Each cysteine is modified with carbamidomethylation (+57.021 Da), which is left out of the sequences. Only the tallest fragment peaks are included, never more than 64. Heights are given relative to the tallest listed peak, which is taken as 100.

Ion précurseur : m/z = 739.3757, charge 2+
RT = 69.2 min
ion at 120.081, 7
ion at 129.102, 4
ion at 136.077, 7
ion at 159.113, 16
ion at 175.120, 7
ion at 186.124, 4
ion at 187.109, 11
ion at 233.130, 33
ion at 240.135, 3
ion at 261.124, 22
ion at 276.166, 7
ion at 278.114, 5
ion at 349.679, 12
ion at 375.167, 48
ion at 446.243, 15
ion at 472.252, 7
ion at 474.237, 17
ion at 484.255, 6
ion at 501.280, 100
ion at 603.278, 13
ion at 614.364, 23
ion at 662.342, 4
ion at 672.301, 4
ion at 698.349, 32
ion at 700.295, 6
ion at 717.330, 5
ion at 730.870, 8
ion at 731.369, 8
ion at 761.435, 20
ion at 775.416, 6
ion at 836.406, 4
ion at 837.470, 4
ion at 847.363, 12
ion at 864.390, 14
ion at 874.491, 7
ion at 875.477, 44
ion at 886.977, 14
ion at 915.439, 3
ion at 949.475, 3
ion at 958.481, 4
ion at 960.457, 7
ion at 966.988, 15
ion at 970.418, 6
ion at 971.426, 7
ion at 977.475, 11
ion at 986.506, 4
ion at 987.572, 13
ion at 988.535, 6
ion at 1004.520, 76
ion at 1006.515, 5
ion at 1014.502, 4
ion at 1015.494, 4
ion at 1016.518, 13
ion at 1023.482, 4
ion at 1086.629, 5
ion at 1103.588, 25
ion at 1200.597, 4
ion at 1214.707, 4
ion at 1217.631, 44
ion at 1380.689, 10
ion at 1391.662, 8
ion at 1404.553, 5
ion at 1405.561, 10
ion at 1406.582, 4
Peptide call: PYNVENFIPQTR [very high, 99%]
Modified residues: none
Chemical formula: C67H100N18O20
Calculated monoisotopic mass: 1476.7361 Da
Mass error: +0.5 ppm
Intensity explained: 71%
Backbone bonds with an ion: 10 of 11
Ions assigned: 120.08 -> immonium F | 136.08 -> immonium Y | 175.12 -> y1 | 233.13 -> a2 | 261.12 -> b2 | 276.17 -> y2 | 278.11 -> internal-YN | 375.17 -> b3 | 446.24 -> a4 | 474.24 -> b4 | 484.26 -> y4-NH3 | 501.28 -> y4 | 603.28 -> b5 | 614.36 -> y5 | 700.30 -> b6-NH3 | 717.33 -> b6 | 730.87 -> p-NH3++ | 731.37 -> p-NH3++ iso1 | 761.44 -> y6 | 847.36 -> b7-NH3 | 864.39 -> b7 | 875.48 -> y7 | 949.48 -> a8 | 960.46 -> b8-NH3 | 977.48 -> b8 | 986.51 -> y8-H2O | 1004.52 -> y8 | 1103.59 -> y9 | 1200.60 -> y10-NH3 | 1217.63 -> y10 | 1380.69 -> y11

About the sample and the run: Digestion was done with trypsin. For these measurements the instrument was Orbitrap Fusion Lumos and fragmentation was done by HCD.